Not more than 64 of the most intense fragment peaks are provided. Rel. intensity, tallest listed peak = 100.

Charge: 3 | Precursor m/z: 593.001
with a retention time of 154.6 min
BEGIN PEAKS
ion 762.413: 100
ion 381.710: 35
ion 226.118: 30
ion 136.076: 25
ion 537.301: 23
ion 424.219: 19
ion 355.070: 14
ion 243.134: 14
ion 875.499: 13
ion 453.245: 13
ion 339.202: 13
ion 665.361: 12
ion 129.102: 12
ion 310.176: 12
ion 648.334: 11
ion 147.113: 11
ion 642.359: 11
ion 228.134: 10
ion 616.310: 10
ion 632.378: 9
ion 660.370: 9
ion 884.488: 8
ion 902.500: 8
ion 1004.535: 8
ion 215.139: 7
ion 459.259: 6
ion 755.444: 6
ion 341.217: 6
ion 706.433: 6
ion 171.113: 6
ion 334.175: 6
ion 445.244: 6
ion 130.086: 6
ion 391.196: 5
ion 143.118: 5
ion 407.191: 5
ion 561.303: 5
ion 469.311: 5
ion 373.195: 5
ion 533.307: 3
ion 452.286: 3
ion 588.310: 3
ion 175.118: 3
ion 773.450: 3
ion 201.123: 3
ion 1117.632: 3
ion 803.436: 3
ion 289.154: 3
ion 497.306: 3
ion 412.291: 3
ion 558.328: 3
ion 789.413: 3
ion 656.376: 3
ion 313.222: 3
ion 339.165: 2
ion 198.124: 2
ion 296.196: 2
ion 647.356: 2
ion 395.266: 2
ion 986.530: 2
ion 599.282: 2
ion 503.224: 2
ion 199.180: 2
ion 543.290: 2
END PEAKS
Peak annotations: a2 = 129.10, y1-NH3 = 130.09, immonium Y = 136.08, int. GL-CO = 143.12, y1 = 147.11, int. GL = 171.11, int. PQ-CO = 198.12, int. LE-CO = 215.14, int. PQ = 226.12, int. IN = 228.13, int. LE = 243.13, y2 = 310.18, int. LGY = 334.18, int. LPQ = 339.20, int. GLGL = 341.22, y6-NH3^2 = 373.20, y6^2 = 381.71, int. INY = 391.20, y3-NH3 = 407.19, y3 = 424.22, int. LPQI = 452.29, int. PQIN = 453.25, a6 = 469.31, b6 = 497.31, y4 = 537.30, int. PQINY = 616.31, a7 = 632.38, b7-H2O = 642.36, y5-NH3 = 648.33, b7 = 660.37, y5 = 665.36, b8-H2O = 755.44, y6 = 762.41, b8 = 773.45, y7 = 875.50, b9-H2O = 884.49, b9 = 902.50, y8-H2O = 986.53, y8 = 1004.54, y9 = 1117.63
Sequence: VGLGLGYLELPQINYK - 99%
PTMs: none | Calculated mass: 1775.9822 Da | Share of listed intensity explained: 85% | Bonds covered: 10 of 15 | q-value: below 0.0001 | Neutral mass: 1775.981 Da | Order taken from the database: V1-G6

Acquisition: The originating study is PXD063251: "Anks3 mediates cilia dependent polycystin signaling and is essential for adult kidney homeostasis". Biological source: Mus musculus. Enzymatic digestion was performed using trypsin. Spectra from Q Exactive Plus.